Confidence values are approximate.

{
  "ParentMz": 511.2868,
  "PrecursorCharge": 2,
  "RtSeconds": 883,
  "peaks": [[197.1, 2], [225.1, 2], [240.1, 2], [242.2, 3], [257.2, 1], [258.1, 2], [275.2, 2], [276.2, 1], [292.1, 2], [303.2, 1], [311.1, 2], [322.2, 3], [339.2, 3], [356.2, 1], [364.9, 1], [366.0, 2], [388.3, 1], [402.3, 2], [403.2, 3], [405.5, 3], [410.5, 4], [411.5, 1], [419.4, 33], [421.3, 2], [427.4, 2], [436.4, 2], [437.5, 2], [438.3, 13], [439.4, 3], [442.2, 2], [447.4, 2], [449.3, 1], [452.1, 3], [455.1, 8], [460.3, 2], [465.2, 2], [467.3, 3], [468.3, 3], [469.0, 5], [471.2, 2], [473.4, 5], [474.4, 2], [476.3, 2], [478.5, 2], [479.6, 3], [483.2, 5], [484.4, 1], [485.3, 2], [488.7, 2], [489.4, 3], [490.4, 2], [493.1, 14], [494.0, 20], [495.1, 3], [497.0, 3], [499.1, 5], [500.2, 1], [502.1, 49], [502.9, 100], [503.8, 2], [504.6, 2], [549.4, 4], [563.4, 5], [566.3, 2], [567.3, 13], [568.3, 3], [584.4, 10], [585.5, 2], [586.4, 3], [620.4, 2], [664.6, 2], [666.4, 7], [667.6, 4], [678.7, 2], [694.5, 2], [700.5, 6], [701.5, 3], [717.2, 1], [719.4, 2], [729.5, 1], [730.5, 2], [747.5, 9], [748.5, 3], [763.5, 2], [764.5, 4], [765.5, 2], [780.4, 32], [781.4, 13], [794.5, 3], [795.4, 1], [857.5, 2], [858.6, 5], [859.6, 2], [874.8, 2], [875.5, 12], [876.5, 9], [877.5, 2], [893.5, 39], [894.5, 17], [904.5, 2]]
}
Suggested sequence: KLNVEYQK
P(correct): 99%
Competing matches: -
Formula: C46H76N12O14
Calculated mass: 1020.5604 Da
Mass error: -1.3 ppm
Cleavages seen: 7 of 7
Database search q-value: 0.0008
Peak assignments: y2 275.2, y3 438.3, y4 567.3, y5 666.4, y6 780.4, y7 893.5, b2 242.2, b5 584.4, b6 747.5, b7 875.5, y3-NH3 421.3, y4-H2O 549.4, y6-NH3 763.5, b3-NH3 339.2, b7-H2O 857.5, precursor-H2O++ 502.1, y3 iso1 439.4, y4 iso1 568.3, b5 iso1 585.5, b6 iso1 748.5, y6 iso1 781.4, y7 iso1 894.5

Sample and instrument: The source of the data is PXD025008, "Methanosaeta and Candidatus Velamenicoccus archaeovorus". Cleaved with trypsin. Spectra were acquired by CID fragmentation; the instrument was LTQ Orbitrap Velos. Fragments were measured at unit resolution, so match them within 0.5 m/z.